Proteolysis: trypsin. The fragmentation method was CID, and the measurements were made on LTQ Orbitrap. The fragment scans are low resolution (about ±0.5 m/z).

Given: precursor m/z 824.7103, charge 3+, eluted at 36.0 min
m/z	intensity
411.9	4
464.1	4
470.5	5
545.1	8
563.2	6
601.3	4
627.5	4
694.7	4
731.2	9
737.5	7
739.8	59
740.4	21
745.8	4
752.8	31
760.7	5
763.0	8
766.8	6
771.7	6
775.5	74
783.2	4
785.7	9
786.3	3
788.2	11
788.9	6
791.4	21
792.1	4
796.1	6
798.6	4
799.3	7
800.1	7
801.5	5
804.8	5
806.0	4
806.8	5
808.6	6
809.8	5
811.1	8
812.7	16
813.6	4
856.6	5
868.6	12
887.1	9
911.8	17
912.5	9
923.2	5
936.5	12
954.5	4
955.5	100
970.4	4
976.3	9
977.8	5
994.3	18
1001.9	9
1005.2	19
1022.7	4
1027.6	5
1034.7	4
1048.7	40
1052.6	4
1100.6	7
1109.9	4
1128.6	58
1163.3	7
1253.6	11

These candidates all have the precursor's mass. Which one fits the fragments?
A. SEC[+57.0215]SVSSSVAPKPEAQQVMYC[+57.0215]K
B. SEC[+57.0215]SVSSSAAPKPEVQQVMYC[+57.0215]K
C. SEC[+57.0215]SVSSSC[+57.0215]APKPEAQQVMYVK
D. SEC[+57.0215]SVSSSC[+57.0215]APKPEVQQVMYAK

Option A. Matching the b and y ions to the spectrum gives 22 for A, 16 for B, 11 for C and 11 for D.

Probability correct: 0.99
Fragment annotation:
* 955.5 = y17(2+)
* 775.5 = y13(2+)
* 739.8 = y12(2+)
* 1128.6 = y20(2+)
* 1048.7 = y19(2+)
* 752.8 = y20(3+)
* 1005.2 = y18(2+)
* 994.3 = b10
* 911.8 = y16(2+)
* 936.5 = b18(2+)
* 868.6 = y15(2+)
* 1253.6 = y10
* 887.1 = b17(2+)
* 1001.9 = b19(2+)
* 976.3 = b10-H2O
* 563.2 = b5
* 1027.6 = y8
* 464.1 = b4